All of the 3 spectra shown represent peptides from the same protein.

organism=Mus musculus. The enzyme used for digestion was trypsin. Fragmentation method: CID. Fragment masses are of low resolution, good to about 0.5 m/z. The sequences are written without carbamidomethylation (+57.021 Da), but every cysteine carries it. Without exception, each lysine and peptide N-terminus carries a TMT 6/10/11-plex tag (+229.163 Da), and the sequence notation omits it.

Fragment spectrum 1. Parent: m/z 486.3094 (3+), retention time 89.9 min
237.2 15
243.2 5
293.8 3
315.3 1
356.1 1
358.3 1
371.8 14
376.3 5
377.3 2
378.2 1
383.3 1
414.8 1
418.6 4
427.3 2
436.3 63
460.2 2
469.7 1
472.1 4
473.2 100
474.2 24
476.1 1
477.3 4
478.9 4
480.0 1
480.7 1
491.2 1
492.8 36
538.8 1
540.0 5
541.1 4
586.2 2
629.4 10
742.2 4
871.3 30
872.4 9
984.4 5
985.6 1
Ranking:
1. SQAILEIPK - almost certain
Matched peaks: 473.2 -> y2, 436.3 -> b6(2+), 492.8 -> b7(2+), 871.3 -> b6, 474.2 -> y2 M+1, 237.2 -> y2(2+), 371.8 -> b5(2+), 629.4 -> b4, 872.4 -> b6 M+1, 376.3 -> y1, 984.4 -> b7, 742.2 -> b5, 293.8 -> y3(2+), 985.6 -> b7 M+1

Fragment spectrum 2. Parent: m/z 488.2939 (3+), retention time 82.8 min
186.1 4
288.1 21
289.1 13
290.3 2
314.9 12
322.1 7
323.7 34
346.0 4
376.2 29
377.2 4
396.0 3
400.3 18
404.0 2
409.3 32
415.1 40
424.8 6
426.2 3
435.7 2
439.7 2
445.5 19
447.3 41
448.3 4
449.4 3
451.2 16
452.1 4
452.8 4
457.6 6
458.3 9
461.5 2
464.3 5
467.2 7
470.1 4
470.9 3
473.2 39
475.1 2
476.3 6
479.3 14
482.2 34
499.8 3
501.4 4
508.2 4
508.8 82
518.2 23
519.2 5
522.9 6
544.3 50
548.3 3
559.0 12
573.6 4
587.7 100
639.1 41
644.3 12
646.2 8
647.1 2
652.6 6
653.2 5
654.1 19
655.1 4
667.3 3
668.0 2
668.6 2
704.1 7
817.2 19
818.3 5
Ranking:
1. FPETIQAAK - almost certain
Matched peaks: 508.8 -> b7(2+), 544.3 -> b8(2+) or y8(2+), 447.3 -> y2, 473.2 -> b6(2+), 323.7 -> y4(2+), 482.2 -> parent-18(3+), 409.3 -> b5(2+), 376.2 -> y1, 518.2 -> y3, 817.2 -> b5, 400.3 -> b5-18(2+), 646.2 -> y4, 704.1 -> b4, 519.2 -> y3 M+1, 818.3 -> b5 M+1, 448.3 -> y2 M+1, 647.1 -> y4 M+1

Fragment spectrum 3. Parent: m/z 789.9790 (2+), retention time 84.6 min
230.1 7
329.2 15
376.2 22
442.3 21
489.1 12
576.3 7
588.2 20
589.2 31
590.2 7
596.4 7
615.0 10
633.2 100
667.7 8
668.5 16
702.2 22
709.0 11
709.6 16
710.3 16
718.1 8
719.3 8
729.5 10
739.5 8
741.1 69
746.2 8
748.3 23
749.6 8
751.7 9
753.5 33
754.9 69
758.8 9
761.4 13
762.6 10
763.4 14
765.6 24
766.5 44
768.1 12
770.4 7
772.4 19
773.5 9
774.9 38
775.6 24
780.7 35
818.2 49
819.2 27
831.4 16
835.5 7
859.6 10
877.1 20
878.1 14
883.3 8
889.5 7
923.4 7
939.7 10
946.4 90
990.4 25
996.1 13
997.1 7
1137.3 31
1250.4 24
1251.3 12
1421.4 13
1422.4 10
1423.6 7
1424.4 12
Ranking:
1. VLFLEDGSLK - almost certain
Matched peaks: 633.2 -> y4, 946.4 -> b6, 780.7 -> parent-18(2+), 1137.3 -> y8, 589.2 -> b3, 990.4 -> y7, 1250.4 -> y9, 748.3 -> y5, 702.2 -> b4, 376.2 -> y1, 442.3 -> b2, 877.1 -> y6, 831.4 -> b5, 329.2 -> b1, 878.1 -> y6 M+1, 1251.3 -> y9 M+1, 489.1 -> y2, 590.2 -> b3 M+1, 576.3 -> y3

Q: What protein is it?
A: Contactin-6 (Cntn6, Q9JMB8).

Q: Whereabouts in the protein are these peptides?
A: FPETIQAAK (233-241), SQAILEIPK (278-286), VLFLEDGSLK (456-465).

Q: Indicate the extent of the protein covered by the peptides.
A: The coverage comes to 28 of 1028 residues, or 3%.